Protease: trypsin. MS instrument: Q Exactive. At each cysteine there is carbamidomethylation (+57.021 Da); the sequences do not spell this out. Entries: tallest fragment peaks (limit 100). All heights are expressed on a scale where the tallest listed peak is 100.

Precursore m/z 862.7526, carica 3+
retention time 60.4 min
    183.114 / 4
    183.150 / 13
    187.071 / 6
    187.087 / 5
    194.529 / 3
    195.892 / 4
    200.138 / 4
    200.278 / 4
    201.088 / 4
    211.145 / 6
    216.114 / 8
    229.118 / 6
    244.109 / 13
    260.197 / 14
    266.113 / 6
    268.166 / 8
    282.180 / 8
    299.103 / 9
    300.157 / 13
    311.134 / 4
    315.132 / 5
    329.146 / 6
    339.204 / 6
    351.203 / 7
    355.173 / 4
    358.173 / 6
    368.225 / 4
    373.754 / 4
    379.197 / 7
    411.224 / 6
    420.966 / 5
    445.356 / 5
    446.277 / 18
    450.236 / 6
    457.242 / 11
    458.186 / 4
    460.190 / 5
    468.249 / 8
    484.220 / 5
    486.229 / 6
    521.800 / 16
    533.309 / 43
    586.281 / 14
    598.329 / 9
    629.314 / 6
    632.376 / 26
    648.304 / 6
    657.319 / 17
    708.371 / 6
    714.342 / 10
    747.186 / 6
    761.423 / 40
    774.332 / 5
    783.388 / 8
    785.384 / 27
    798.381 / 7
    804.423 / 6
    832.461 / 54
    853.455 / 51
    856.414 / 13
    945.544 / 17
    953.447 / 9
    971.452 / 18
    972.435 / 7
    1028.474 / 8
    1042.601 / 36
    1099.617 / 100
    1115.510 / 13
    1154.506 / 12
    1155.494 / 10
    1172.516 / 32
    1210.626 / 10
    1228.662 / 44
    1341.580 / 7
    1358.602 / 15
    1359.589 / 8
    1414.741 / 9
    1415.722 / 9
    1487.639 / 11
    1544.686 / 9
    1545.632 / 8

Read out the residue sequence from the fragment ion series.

At charge 3+, a precursor m/z of 862.7526 gives a neutral mass of 2585.236 Da.

The y series is read from the C-terminus and starts from water plus a proton (19.018):
y2 260.197: +241.179 = a gap that may be K + L/I (this step gives no order)
y3 446.277: +186.080 = W
y4 533.309: +87.032 = S
y5 632.376: +99.067 = V
y6 761.423: +129.047 = E
y7 832.461: +71.038 = A
y8 945.544: +113.083 = L/I
y9 1042.601: +97.057 = P
y10 1099.617: +57.016 = G
y11 1228.662: +129.045 = E
y12 1414.741: +186.079 = W
Delta mass, final y ion to intact peptide (MH+): 1171.50 = residues not identified by this step

Here is the b series, read from the N-terminus and starting from a proton (1.007):
b? 358.173: +357.166 = residues not identified by this step
b? 457.242: +99.069 = V
b? 586.281: +129.039 = E
b? 657.319: +71.038 = A
b? 714.342: +57.023 = G
b? 785.384: +71.042 = A
b? 856.414: +71.030 = A
b? 971.452: +115.038 = D
b? 1028.474: +57.022 = G
b? 1115.510: +87.036 = S
b? 1172.516: +57.006 = G
b? 1358.602: +186.086 = W
b? 1487.639: +129.037 = E

What the steps support is [gap 357.166]VEAGAADGSGWEGPLAEVSW[gap 241.179]; they leave the rest open. Any L could be I.

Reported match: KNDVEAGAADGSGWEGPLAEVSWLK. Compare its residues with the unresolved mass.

KND accounts for the 357.166 gap (calc. 357.165).
LK accounts for the 241.179 gap (calc. 241.179).
Peptide mass: 2585.240 Da (calculated).

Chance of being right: 99%
Explained peaks: 260.197 = y2, 446.277 = y3, 533.309 = y4, 632.376 = y5, 761.423 = y6, 832.461 = y7, 945.544 = y8, 1042.601 = y9, 521.800 = y9(2+), 1099.617 = y10, 1228.662 = y11, 1414.741 = y12, 358.173 = b3, 457.242 = b4, 586.281 = b5, 657.319 = b6, 714.342 = b7, 785.384 = b8, 856.414 = b9, 971.452 = b10, 486.229 = b10(2+), 1028.474 = b11, 1115.510 = b12, 1172.516 = b13, 1358.602 = b14, 1487.639 = b15, 1544.686 = b16, 953.447 = b10-H2O, 1154.506 = b13-H2O, 1155.494 = b13-NH3, 1341.580 = b14-NH3, 183.150 = internal PL-CO, 187.071 = internal AD, 201.088 = internal EA, 211.145 = internal PL, 216.114 = internal GW-CO, 229.118 = internal VE, 244.109 = internal GW, 268.166 = internal GPL, 282.180 = internal PLA, 300.157 = internal VEA, 315.132 = internal GAAD, 329.146 = internal NDV, 339.204 = internal GPLA, 411.224 = internal PLAE, 458.186 = internal NDVE